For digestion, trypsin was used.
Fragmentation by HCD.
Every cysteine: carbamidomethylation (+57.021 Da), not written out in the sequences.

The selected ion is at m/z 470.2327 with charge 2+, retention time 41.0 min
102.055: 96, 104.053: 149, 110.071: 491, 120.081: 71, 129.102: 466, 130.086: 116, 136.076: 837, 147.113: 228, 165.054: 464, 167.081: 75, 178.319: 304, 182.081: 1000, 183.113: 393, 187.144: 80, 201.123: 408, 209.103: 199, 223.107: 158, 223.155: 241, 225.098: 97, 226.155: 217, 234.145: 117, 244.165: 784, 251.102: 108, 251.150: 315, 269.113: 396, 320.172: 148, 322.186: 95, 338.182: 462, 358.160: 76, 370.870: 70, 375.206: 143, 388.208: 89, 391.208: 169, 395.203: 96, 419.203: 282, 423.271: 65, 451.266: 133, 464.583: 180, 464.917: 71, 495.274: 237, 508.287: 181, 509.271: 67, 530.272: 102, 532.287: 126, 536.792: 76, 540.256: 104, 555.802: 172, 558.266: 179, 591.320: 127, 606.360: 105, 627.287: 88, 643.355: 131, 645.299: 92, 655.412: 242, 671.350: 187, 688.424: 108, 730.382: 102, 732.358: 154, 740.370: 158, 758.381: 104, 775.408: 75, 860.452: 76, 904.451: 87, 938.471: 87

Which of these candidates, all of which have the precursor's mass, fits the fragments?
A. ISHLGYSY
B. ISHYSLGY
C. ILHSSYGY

It is A, ISHLGYSY.

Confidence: 0.99
Marked peaks: 110.071 -> immonium H, 136.076 -> immonium Y, 182.081 -> y1, 183.113 -> b2-H2O, 201.123 -> b2, 251.102 -> y2-H2O, 269.113 -> y2, 320.172 -> b3-H2O, 338.182 -> b3, 395.203 -> internal SHLG, 423.271 -> a4, 451.266 -> b4, 508.287 -> b5, 643.355 -> a6, 671.350 -> b6, 740.370 -> b7-H2O, 758.381 -> b7